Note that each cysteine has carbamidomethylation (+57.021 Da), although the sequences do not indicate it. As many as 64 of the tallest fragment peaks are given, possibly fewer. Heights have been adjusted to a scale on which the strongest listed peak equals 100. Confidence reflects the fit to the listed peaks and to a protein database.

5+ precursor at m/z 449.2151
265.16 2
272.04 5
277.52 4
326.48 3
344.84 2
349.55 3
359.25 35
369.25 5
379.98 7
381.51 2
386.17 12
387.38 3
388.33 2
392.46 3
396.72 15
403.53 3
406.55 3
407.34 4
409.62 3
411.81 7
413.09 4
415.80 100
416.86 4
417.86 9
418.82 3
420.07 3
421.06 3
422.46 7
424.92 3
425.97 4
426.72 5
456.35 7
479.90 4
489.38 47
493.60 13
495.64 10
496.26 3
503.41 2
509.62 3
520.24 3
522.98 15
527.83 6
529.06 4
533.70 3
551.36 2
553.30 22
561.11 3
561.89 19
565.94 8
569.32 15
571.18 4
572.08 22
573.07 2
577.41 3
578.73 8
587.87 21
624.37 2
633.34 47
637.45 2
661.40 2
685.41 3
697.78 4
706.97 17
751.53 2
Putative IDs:
- RDPCPHQVDCFLSRPTEK - confident
Elemental formula: C94H148N30O30S2
Calculated monoisotopic mass: 2241.0419 Da
Share of listed intensity explained: 54%
Bonds covered: 7 of 17
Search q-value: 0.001
Precursor neutral mass: 2241.039 Da
Order not shown by the fragments: R1-D2, P5-V8, L12-K18
Marked peaks:
265.16 2 ?
272.04 5 b(2)
277.52 4 ?
326.48 3 ?
344.84 2 ?
349.55 3 ?
359.25 35 y(6)^2 or y(3)-H2O
369.25 5 b(3)
379.98 7 ?
381.51 2 ?
386.17 12 ?
387.38 3 ?
388.33 2 ?
392.46 3 ?
396.72 15 ?
403.53 3 ?
406.55 3 ?
407.34 4 ?
409.62 3 ?
411.81 7 ?
413.09 4 ?
415.80 100 y(7)^2
416.86 4 ?
417.86 9 ?
418.82 3 ?
420.07 3 ?
421.06 3 ?
422.46 7 ?
424.92 3 ?
425.97 4 ?
426.72 5 ?
456.35 7 ?
479.90 4 ?
489.38 47 y(8)^2
493.60 13 ?
495.64 10 b(8)^2
496.26 3 ?
503.41 2 ?
509.62 3 ?
520.24 3 ?
522.98 15 ?
527.83 6 ?
529.06 4 ?
533.70 3 ?
551.36 2 ?
553.30 22 b(9)^2
561.11 3 ?
561.89 19 ?
565.94 8 ?
569.32 15 y(9)^2
571.18 4 ?
572.08 22 y(14)^3
573.07 2 ?
577.41 3 ?
578.73 8 ?
587.87 21 ?
624.37 2 ?
633.34 47 b(10)^2
637.45 2 ?
661.40 2 ?
685.41 3 ?
697.78 4 ?
706.97 17 b(11)^2
751.53 2 ?

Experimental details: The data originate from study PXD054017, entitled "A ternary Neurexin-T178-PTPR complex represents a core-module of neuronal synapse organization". Organisms in this study: Mus musculus and Rattus norvegicus. Conditions of this sample: material: brain membrane fraction; treatment: affinity purification with anti-TAFA1; method: Orbitrap Elite, CID top10. Enzyme used for proteolysis: trypsin. Acquired with CID fragmentation. Fragment m/z values are accurate only to about 0.5.